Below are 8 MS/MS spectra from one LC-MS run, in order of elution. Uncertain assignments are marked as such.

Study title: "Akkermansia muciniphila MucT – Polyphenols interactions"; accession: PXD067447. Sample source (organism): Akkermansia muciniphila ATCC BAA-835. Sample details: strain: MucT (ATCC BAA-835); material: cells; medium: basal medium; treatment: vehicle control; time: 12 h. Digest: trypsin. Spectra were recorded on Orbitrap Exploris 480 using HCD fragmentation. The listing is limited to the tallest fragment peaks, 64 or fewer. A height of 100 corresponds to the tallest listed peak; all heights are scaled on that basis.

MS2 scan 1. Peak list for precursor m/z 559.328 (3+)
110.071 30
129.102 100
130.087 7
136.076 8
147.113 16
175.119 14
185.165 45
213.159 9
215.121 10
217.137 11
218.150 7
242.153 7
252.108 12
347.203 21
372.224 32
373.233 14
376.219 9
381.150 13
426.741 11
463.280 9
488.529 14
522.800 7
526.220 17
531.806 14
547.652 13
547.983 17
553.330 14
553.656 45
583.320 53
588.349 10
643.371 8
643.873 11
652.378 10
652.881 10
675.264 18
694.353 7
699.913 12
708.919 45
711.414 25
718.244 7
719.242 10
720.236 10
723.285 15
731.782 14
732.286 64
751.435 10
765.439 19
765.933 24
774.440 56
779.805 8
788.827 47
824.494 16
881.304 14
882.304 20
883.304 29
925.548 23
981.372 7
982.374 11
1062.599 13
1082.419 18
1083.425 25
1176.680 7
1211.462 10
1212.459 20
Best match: unidentified

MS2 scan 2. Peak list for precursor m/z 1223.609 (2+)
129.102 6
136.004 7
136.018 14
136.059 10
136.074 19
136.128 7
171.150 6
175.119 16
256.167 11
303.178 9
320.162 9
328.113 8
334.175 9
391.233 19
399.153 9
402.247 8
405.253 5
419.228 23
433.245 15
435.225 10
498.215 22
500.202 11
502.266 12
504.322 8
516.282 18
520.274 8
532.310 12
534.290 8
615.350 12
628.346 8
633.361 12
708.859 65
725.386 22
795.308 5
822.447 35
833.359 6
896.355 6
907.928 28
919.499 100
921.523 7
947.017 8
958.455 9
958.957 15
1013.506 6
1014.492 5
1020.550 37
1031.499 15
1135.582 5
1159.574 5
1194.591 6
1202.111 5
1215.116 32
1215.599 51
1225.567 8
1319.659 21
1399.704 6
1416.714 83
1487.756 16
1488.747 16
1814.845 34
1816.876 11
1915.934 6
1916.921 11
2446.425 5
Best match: not identified
Several fragments fit a peptide of similar m/z: VVGYITPDDAPPSDTPPPPEVQR [z=2] - y1 175.119, b3 256.167, y2 303.178, y3 402.247, b4 419.228, b5 532.310, y5 628.346, b6 633.361, y7 822.447, y8 919.499, y9 1020.550, b10 1031.499, y12 1319.659, y13 1416.714, y14 1487.756, y17 1814.845, b19 1916.921

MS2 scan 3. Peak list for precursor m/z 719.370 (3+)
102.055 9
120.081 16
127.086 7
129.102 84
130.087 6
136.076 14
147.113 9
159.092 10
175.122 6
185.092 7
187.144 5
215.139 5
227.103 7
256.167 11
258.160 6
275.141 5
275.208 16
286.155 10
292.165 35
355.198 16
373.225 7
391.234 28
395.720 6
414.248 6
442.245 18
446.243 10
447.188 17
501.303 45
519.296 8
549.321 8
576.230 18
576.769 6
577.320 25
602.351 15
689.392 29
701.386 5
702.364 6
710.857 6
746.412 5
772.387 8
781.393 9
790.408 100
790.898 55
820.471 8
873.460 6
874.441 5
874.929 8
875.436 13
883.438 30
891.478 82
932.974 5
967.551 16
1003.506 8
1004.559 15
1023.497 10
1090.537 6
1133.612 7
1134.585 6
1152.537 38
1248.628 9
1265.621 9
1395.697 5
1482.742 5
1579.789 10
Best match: TTTLEKSYELDPAFGK(+42.01)TGR (0.30); AVEQIRSRFDGDTEQYLK picked at isotope +1 (0.25)
Different peptides fit this precursor.
Peak labels (first sequence):
  120.081 immonium F
  136.076 immonium Y
  102.055 immonium E
  185.092 b2-H2O
  175.122 y1
  1395.697 y12
  1482.742 y13

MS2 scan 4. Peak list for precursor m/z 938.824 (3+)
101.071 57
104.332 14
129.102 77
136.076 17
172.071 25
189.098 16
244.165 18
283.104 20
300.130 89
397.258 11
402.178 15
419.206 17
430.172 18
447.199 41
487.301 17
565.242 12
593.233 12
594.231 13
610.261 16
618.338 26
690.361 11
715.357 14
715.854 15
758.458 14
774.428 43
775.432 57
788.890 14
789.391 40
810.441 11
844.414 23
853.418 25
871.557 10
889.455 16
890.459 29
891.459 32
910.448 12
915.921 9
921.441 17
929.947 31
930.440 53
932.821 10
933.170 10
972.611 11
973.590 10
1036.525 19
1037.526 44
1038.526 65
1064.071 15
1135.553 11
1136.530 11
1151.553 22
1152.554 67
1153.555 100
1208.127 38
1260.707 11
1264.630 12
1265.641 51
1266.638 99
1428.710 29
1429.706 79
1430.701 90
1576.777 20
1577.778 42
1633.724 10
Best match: unassigned
Several fragments fit a peptide of similar m/z: GNQFYLDFDGVMSRPK [z=2] - b2 172.071, y2 244.165, b3 300.130, b4 447.199, y4 487.301, b5 610.261, y5 618.338, y7 774.428, y8 889.455, y9 1036.525, y10 1151.553, y11 1264.630

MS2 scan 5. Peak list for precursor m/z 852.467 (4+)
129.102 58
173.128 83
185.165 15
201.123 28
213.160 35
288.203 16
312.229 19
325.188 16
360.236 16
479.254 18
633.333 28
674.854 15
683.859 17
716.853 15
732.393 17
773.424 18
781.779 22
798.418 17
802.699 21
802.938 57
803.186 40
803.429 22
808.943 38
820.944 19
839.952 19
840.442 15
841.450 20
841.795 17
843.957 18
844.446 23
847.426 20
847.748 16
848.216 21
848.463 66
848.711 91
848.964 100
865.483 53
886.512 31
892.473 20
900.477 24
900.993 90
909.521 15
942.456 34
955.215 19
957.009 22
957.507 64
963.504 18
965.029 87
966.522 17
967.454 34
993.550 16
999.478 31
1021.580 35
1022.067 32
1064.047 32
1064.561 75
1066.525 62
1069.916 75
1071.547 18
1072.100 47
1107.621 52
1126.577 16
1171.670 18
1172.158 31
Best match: unknown

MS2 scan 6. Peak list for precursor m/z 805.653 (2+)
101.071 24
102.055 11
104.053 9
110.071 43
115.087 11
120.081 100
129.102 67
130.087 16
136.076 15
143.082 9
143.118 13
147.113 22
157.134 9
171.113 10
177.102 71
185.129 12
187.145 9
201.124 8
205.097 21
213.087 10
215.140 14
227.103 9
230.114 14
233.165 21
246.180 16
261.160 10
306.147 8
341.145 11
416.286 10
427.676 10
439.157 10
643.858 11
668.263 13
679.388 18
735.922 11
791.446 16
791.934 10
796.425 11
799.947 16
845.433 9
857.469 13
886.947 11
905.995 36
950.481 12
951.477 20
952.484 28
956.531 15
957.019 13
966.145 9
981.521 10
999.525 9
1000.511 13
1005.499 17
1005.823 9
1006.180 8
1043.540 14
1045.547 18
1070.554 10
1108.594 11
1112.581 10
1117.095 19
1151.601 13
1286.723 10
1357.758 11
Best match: unknown

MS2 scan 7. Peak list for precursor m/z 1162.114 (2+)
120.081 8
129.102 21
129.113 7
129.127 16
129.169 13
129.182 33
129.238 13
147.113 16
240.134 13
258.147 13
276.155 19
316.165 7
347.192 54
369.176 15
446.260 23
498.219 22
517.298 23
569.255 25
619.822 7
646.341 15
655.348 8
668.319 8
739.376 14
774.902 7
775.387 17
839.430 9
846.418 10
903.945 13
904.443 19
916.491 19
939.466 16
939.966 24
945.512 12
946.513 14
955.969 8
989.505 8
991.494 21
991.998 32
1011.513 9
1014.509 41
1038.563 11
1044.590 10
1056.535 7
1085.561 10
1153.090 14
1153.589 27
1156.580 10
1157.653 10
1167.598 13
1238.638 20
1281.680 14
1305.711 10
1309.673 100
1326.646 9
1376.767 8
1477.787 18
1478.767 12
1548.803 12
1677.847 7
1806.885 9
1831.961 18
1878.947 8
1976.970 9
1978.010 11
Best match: unknown

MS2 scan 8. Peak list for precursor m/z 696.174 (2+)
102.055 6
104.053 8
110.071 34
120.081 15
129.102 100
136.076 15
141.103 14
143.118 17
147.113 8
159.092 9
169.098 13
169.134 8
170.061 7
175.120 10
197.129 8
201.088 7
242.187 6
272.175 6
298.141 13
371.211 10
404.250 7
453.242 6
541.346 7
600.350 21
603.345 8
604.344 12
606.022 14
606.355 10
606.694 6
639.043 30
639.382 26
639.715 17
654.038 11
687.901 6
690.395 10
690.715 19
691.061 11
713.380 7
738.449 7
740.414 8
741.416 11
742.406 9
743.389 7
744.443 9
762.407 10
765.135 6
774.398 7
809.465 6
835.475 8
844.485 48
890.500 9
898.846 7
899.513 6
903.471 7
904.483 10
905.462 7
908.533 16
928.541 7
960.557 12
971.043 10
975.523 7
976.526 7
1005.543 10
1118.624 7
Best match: no reliable match